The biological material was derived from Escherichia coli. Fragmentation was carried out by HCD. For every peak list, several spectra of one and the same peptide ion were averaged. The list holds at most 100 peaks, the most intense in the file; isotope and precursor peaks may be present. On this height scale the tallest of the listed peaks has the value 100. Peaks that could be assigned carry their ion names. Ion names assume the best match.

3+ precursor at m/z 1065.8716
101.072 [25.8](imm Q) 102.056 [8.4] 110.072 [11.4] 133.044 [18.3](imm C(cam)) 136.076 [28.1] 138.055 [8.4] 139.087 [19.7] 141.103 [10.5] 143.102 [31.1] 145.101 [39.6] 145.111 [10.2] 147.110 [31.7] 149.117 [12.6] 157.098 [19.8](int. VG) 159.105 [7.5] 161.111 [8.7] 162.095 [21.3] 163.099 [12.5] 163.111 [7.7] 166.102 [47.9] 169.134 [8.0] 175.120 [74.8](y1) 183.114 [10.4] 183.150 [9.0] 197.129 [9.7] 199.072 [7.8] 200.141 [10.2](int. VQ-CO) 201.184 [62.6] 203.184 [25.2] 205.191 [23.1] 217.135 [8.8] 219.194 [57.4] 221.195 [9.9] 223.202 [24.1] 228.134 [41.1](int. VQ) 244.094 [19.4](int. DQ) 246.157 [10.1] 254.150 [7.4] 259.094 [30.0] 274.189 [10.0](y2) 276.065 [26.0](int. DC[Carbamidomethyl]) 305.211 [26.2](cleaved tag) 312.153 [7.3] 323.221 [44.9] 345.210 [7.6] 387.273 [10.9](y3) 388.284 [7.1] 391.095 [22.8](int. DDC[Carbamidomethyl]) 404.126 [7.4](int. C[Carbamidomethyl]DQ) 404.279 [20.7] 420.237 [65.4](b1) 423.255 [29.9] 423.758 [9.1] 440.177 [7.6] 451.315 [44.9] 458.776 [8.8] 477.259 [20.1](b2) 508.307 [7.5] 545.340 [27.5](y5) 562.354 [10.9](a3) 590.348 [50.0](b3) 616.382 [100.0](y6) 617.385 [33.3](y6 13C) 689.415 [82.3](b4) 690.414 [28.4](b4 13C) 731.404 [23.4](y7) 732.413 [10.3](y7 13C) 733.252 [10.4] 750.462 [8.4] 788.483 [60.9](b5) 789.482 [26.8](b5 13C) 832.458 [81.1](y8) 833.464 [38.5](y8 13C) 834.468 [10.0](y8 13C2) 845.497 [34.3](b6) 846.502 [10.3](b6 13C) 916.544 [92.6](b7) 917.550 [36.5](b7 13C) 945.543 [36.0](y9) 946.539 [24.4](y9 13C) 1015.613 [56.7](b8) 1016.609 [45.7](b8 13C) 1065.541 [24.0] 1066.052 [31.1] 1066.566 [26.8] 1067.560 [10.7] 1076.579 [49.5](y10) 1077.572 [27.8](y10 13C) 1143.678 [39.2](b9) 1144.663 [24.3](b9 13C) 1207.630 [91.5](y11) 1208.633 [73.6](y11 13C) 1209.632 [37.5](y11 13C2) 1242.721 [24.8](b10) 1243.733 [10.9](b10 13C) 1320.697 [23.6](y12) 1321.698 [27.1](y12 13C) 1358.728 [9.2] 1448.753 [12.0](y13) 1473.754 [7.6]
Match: [iTRAQ8plex]-N[Deamidated]GLVVGAVQVDDC[Carbamidomethyl]DQIMMITDAGTLVR, probability 99%
PTMs: an iTRAQ 8-plex tag on the N-terminus, deamidation on N1 and carbamidomethylation on C13; Share of listed intensity explained: 65%; From protein: DNA gyrase subunit A (gyrA, P0AES4); Residues: 780-806; Protein's organism: Escherichia coli; Residues whose order the peaks leave open: D11-D14, G23-T24